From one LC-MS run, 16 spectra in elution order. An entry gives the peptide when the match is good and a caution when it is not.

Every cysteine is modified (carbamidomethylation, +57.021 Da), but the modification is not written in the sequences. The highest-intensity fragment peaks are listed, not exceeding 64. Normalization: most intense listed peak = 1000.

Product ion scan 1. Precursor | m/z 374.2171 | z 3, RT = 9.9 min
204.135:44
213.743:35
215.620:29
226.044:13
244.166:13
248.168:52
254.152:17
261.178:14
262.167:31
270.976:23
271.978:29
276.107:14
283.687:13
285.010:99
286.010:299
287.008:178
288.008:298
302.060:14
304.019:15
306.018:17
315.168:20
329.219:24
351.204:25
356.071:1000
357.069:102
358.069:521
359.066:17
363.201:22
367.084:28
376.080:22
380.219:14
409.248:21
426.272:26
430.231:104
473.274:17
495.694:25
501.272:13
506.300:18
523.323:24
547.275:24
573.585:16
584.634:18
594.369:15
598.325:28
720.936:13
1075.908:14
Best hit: K(+72.02)KPPPAPEGK (long shot, 35%)
Ions assigned: 204.135 (y2); 430.231 (y4); 215.620 (y4²⁺); 501.272 (y5); 598.325 (y6); 329.219 (b2); 426.272 (b3); 523.323 (b4); 262.167 (b4²⁺); 315.168 (y3-H2O); 409.248 (b3-NH3); 506.300 (b4-NH3)

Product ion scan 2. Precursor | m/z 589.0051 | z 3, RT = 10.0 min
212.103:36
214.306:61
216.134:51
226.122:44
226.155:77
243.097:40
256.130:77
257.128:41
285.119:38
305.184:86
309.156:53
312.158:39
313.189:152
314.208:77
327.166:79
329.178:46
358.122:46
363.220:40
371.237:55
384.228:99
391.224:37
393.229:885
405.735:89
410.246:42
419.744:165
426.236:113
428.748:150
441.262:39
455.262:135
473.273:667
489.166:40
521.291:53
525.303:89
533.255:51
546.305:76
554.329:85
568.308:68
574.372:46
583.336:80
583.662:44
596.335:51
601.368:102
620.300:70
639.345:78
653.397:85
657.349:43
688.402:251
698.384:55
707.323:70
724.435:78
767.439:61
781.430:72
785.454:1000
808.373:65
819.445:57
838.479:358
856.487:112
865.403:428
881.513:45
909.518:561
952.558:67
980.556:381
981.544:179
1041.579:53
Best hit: K(+72.02)PQKVAGGAAPSKPASAK (likely, 80%); else KPQK(+72.02)VAGGAAPSKPASAK (long shot, 5%)
Ions assigned, assuming the first: 305.184 (y3); 473.273 (y5); 601.368 (y6); 688.402 (y7); 785.454 (y8); 393.229 (y8²⁺); 856.487 (y9); 428.748 (y9²⁺); 1041.579 (y12); 521.291 (y12²⁺); 426.236 (b3); 554.329 (b4); 653.397 (b5); 724.435 (b6); 838.479 (b8); 419.744 (b8²⁺); 909.518 (b9); 455.262 (b9²⁺); 980.556 (b10); 767.439 (y8-H2O); 384.228 (y8-H2O²⁺); 952.558 (a10); 583.336 (parent-NH3³⁺); 216.134 (int. SK); 226.155 (int. KP); 256.130 (int. APS); 257.128 (int. AGGA); 313.189 (int. PSK); 327.166 (int. AAPS); 568.308 (int. PSKPAS)

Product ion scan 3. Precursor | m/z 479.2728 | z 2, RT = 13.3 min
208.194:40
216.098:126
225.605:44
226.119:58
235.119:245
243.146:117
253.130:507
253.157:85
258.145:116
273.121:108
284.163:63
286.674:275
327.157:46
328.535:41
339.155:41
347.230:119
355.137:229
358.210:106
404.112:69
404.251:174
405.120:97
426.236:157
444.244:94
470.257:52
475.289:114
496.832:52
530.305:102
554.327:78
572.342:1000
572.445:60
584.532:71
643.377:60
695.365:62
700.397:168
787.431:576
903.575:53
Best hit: GISGAPAGK(+72.02)K (very likely, 85%)
Ions assigned: 347.230 (y2); 404.251 (y3); 475.289 (y4); 572.342 (y5); 286.674 (y5²⁺); 643.377 (y6); 700.397 (y7); 787.431 (y8); 258.145 (b3); 216.098 (int. SGA); 226.119 (int. GAP); 426.236 (int. PAGK(+72.02))

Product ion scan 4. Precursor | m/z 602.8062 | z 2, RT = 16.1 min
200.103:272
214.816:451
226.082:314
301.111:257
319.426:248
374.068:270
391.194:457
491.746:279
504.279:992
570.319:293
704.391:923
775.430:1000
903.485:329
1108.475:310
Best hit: DANQAK(+72.02)LSER selected as M+1 (very likely, 90%)
Ions assigned: 391.194 (y3); 504.279 (y4); 704.391 (y5); 775.430 (y6); 903.485 (y7); 301.111 (b3); 200.103 (int. QA)

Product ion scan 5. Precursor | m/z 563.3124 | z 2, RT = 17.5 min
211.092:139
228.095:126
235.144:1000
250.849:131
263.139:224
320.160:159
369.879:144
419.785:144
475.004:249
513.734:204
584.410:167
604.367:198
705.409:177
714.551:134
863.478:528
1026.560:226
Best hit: VYGTTGTK(+72.02)VK (very likely, 85%)
Ions assigned: 604.367 (y5); 705.409 (y6); 863.478 (y8); 1026.560 (y9); 263.139 (b2); 320.160 (b3); 235.144 (a2)

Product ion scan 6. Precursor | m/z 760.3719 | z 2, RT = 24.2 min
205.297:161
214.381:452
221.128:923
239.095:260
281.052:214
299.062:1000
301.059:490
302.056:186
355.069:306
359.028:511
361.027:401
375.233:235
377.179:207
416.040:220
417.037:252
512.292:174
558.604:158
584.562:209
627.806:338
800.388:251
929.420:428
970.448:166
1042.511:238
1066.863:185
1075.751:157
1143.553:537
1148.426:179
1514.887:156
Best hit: TFQTLECQHK(+72.02)R (very likely, 90%)
Ions assigned: 375.233 (y2); 512.292 (y3); 800.388 (y5); 929.420 (y6); 1042.511 (y7); 1143.553 (y8); 377.179 (b3); 627.806 (y9-NH3²⁺); 221.128 (a2)

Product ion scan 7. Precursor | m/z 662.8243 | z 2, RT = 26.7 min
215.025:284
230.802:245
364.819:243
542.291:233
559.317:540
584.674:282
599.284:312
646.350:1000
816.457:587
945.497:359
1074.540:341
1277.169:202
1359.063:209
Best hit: YSEEGLSPSK(+72.02)R (very likely, 90%)
Ions assigned: 559.317 (y4); 646.350 (y5); 816.457 (y7); 945.497 (y8); 1074.540 (y9); 542.291 (y4-NH3)

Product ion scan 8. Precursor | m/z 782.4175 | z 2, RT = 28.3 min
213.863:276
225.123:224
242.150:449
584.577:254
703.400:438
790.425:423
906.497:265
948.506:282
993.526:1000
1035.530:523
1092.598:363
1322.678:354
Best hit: IQSSLSSASPSK(+72.02)ATK (long shot, 35%)
Ions assigned: 703.400 (y6); 790.425 (y7); 948.506 (y9); 1035.530 (y10); 1322.678 (y13); 242.150 (b2); 225.123 (b2-NH3)

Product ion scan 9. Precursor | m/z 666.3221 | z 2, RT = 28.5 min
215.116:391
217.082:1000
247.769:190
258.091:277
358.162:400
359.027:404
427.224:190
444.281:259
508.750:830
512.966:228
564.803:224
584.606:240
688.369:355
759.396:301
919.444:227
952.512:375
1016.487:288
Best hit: SEVPCAPM(+15.99)PK(+72.02)K (very likely, 85%)
Ions assigned: 444.281 (y3); 688.369 (y5); 759.396 (y6); 919.444 (y7); 1016.487 (y8); 508.750 (y8²⁺); 217.082 (b2); 258.091 (int. PC)

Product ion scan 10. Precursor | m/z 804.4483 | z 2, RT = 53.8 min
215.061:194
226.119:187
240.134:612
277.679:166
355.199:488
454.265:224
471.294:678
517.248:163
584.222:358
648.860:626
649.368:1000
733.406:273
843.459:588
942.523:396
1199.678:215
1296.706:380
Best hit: AAPAPGK(+72.02)VGDVTPQVK selected as M+1 (toss-up, 40%)
Ions assigned: 471.294 (y4); 843.459 (y8); 942.523 (y9); 1199.678 (y11); 1296.706 (y12); 648.860 (y12²⁺); 240.134 (b3); 454.265 (y4-NH3); 226.119 (int. PQ); 355.199 (int. PGK(+72.02))

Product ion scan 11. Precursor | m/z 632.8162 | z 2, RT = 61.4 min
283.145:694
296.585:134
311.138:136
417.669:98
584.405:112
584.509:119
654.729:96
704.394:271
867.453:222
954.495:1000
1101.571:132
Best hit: YFSYSK(+72.02)LER (very likely, 85%)
Ions assigned: 704.394 (y5); 867.453 (y6); 954.495 (y7); 1101.571 (y8); 311.138 (b2); 283.145 (a2)

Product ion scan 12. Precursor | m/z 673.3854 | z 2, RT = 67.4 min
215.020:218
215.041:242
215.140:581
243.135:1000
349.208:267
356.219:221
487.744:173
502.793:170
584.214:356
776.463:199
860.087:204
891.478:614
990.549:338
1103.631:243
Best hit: LELVDNK(+72.02)ITTK (very likely, 85%)
Ions assigned: 349.208 (y3); 776.463 (y6); 891.478 (y7); 990.549 (y8); 1103.631 (y9); 243.135 (b2); 356.219 (b3); 215.140 (a2)

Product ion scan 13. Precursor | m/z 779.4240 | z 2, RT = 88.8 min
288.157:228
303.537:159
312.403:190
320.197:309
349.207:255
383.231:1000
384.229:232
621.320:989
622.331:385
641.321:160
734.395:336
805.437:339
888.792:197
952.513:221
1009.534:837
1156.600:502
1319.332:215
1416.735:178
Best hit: ISK(+72.02)FGFAIGSQTTK selected as M+1 (very likely, 90%)
Ions assigned: 349.207 (y3); 621.320 (y6); 734.395 (y7); 805.437 (y8); 952.513 (y9); 1009.534 (y10); 1156.600 (y11); 383.231 (b3-H2O); 288.157 (int. SK(+72.02))

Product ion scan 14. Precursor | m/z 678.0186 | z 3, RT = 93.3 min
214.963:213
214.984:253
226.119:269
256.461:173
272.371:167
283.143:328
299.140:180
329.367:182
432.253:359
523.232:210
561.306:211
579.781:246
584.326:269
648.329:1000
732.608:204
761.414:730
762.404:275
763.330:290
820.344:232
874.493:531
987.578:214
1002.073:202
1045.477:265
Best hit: K(+72.02)TM(+15.99)QGEGPQLLLSEAVSR (long shot, 35%)
Ions assigned: 432.253 (y4); 561.306 (y5); 648.329 (y6); 761.414 (y7); 874.493 (y8); 987.578 (y9); 763.330 (b6); 820.344 (b7); 1045.477 (b9); 523.232 (b9²⁺); 579.781 (b10²⁺); 226.119 (int. PQ)

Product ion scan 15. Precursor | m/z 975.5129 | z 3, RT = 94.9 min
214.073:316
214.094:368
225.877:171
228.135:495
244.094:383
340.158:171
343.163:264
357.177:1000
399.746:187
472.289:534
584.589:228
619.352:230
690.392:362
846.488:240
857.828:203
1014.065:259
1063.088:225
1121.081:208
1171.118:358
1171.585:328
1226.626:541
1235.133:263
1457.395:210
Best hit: INEVQTDVGVDTK(+72.02)HQTLQGVAFPISR (long shot, 35%)
Ions assigned: 472.289 (y4); 619.352 (y5); 690.392 (y6); 846.488 (y8); 1063.088 (y19²⁺); 1171.118 (y21²⁺); 1235.133 (y22²⁺); 228.135 (b2); 357.177 (b3); 1226.626 (y22-NH3²⁺); 244.094 (int. NE); 343.163 (int. NEV)

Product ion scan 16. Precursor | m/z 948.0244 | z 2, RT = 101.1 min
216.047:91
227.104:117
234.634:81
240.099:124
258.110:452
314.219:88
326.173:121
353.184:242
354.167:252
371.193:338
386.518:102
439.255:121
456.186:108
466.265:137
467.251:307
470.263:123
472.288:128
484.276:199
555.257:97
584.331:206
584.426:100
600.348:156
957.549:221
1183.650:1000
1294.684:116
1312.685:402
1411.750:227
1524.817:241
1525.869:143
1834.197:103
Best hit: QEILVEPEPLFGAPK(+72.02)R (very likely, 90%)
Ions assigned: 472.288 (y3); 600.348 (y5); 957.549 (y8); 1183.650 (y10); 1312.685 (y11); 1411.750 (y12); 1524.817 (y13); 258.110 (b2); 371.193 (b3); 484.276 (b4); 1294.684 (y11-H2O); 240.099 (b2-H2O); 353.184 (b3-H2O); 354.167 (b3-NH3); 466.265 (b4-H2O); 467.251 (b4-NH3); 227.104 (int. EP); 326.173 (int. VEP); 439.255 (int. LVEP)

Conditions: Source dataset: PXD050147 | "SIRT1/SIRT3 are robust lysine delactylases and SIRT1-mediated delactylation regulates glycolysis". In terms of species, the sample is from Homo sapiens. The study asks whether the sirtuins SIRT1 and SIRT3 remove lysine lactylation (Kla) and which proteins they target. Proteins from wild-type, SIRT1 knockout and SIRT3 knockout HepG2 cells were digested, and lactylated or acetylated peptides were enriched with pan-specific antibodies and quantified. Conditions of this sample: strain: HepG2; material: cells; health: hepatoblastoma; genotype: wild type; extract: lysine lactylation peptide enrichment (pan anti-Kla). Digestion enzyme: trypsin. MS2 spectra: HCD, acquired on Q Exactive HF.